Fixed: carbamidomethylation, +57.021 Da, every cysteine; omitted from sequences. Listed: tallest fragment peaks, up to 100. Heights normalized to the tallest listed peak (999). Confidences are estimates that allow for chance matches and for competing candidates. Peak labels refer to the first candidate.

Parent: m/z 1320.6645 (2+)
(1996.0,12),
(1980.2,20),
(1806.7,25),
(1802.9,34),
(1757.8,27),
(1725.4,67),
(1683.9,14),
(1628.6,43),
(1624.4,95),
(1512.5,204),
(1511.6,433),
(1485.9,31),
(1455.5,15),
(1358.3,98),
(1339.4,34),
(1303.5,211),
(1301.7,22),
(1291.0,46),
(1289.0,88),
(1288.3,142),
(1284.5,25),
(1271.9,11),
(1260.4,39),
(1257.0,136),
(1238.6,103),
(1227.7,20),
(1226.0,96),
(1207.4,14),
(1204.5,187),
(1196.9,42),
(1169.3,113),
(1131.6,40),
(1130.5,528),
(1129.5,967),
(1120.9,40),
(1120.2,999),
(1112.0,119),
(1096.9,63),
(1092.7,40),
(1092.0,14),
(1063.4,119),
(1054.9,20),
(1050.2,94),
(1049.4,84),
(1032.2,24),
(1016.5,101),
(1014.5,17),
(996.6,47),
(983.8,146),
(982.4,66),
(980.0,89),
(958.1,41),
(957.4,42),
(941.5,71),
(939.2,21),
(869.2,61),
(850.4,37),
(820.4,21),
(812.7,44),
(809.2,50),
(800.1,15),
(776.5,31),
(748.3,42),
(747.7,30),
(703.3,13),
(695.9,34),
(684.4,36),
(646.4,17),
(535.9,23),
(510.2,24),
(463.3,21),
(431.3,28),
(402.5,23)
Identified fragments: b8 (820.4) | b9-H2O (939.2) | b9 (957.4) | b10-H2O (996.6) | b10 (1014.5) | y9 (1016.5) | b21 2+ (1063.4) | b22 2+ (1120.2) | b11 (1129.5) | b11 isotope (1130.5) | b12-NH3 (1169.3) | b25-H2O 2+ (1238.6) | y15 (1511.6) | y15 isotope (1512.5) | b17 (1624.4) | y18-H2O (1802.9)
Candidates, best first:
  GRPAPGFHHGDGPGNAVQEIMIPASK (0.90)
Modifications: none
Calculated mass: 2639.3027 Da
Precursor error: +4.5 ppm
Matched intensity: 57%
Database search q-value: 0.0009
Source protein: Far upstream element-binding protein 1 (FUBP1, Q96AE4)
Residues: 171-196
Precursor neutral mass: 2639.314 Da
Order not fixed by the main ion series: G1-H8, G12-V17, Q18-M21, P23-K26

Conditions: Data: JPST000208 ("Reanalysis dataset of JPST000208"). The origin of the sample is Homo sapiens. Sample details: material: cultured cells; health: colorectal cancer; mixed cell lines: SW480 (non-metastatic) and SW620 (metastatic). Digestion enzyme: trypsin. MS/MS acquired on LTQ Orbitrap Velos. Expect fragment mass errors of up to 0.5 m/z.